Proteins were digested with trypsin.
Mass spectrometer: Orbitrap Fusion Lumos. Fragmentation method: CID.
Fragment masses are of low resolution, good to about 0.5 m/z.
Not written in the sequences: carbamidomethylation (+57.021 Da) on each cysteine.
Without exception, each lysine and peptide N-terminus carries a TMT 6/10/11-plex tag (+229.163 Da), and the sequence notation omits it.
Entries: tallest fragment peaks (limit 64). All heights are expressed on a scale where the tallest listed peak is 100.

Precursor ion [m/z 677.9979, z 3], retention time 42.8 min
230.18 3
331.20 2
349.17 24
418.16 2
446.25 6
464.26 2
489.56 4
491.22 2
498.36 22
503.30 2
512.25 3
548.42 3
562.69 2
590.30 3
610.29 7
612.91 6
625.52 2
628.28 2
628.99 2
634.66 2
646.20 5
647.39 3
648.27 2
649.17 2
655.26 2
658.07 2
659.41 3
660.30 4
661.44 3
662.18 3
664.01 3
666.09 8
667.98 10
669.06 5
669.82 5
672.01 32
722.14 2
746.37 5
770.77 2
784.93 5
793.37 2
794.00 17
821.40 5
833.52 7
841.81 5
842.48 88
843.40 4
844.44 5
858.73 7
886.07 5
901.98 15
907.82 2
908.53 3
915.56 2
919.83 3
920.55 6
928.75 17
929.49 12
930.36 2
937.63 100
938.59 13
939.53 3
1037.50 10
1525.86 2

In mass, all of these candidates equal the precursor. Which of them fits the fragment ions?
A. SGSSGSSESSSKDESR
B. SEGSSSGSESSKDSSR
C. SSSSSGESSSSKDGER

Candidate B, SEGSSSGSESSKDSSR. Matched b and y ions: 8 for A, 18 for B and 7 for C.

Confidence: high
Explained peaks:
m/z 842.48: b13^2
m/z 672.01: precursor-H2O^3
m/z 349.17: y3
m/z 498.36: y7^2
m/z 794.00: y14^2
m/z 929.49: b15^2
m/z 1037.50: b9
m/z 858.73: y15^2
m/z 833.52: b13-H2O^2
m/z 920.55: b15-H2O^2
m/z 886.07: b14^2
m/z 746.37: b6-H2O
m/z 590.30: b4
m/z 659.41: b5-H2O
m/z 464.26: y4
m/z 331.20: y3-H2O
m/z 503.30: b3